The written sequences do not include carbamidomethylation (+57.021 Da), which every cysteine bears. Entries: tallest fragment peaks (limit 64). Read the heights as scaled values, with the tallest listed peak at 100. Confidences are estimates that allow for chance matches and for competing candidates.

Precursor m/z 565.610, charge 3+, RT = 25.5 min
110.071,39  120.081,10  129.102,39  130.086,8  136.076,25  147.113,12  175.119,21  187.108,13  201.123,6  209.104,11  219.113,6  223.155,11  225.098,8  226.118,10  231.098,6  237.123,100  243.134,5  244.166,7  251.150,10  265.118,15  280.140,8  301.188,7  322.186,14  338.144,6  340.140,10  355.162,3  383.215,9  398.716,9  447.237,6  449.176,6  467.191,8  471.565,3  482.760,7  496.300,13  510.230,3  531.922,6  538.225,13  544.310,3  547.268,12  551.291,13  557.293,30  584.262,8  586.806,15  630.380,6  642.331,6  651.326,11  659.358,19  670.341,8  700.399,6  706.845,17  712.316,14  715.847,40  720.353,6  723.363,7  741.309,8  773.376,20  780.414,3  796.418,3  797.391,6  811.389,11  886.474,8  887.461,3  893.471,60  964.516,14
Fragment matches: {"110.07": "immonium H", "136.08": "immonium Y", "175.12": "y1", "209.10": "int AH", "237.12": "a2", "265.12": "b2", "280.14": "int AHA", "322.19": "int IAH", "338.14": "int EAH", "383.22": "y3", "398.72": "y6^2+", "447.24": "y7^2+", "467.19": "int EEAH", "482.76": "y8^2+", "496.30": "y4", "531.92": "y13^3+", "551.29": "y9^2+", "586.81": "y10^2+", "642.33": "y5-NH3", "651.33": "y11^2+", "659.36": "y5", "706.85": "y12-H2O^2+", "715.85": "y12^2+", "796.42": "y6", "797.39": "y13^2+", "893.47": "y7", "964.52": "y8"}
Top candidate: TYEEAHAPHYIAHR (90%)
Molecular formula: C76H107N23O22; Intensity explained: 59%; Bonds covered: 12 of 13; From protein: Small ribosomal subunit protein uS3m (MRPS24, Q96EL2); Location: 52-65; Organism: Homo sapiens

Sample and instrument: The sample was prepared from Homo sapiens. Fragment ions were generated by HCD.